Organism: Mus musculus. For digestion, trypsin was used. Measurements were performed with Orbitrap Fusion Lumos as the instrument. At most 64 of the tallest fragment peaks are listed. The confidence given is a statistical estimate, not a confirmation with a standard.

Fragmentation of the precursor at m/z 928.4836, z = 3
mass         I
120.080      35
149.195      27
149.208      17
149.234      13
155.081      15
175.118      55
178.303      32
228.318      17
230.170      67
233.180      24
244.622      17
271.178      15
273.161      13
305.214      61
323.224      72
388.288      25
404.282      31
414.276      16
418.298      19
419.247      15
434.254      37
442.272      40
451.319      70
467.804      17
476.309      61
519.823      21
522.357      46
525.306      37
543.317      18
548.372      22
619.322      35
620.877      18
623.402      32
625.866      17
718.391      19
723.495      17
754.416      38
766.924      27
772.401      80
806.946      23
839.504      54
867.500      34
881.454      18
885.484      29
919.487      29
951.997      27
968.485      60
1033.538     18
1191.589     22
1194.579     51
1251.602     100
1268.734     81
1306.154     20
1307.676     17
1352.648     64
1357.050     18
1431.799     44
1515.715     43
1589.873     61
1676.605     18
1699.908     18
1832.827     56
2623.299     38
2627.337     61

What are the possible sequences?
(tmtpro)-VK(tmtpro)DSTEYTGPESYVAEMIR (confidence 99%)

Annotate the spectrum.
1251.602 is y11+; 1268.734 is b6+; 1352.648 is y12+; 1589.873 is b9+; 305.214 is intact tag; 476.309 is b3++; 968.485 is y8+; 1832.827 is y16+; 175.118 is y1+; 1194.579 is y10+; 1431.799 is b7+; 1515.715 is y13+; 619.322 is y5+; 404.282 is b1+; 951.997 is b12++; 766.924 is b8++; 519.823 is b4++; 718.391 is y6+; 881.454 is y7+; 1033.538 is b13++; 625.866 is b6-H2O++; 419.247 is y3+; 271.178 is y2-NH3+; 155.081 is int. GP

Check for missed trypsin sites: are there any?
1; cleavage was missed after K2.

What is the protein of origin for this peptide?
Inositol 1,4,5-trisphosphate-gated calcium channel ITPR1 (Itpr1, P11881), residues 2649 to 2667.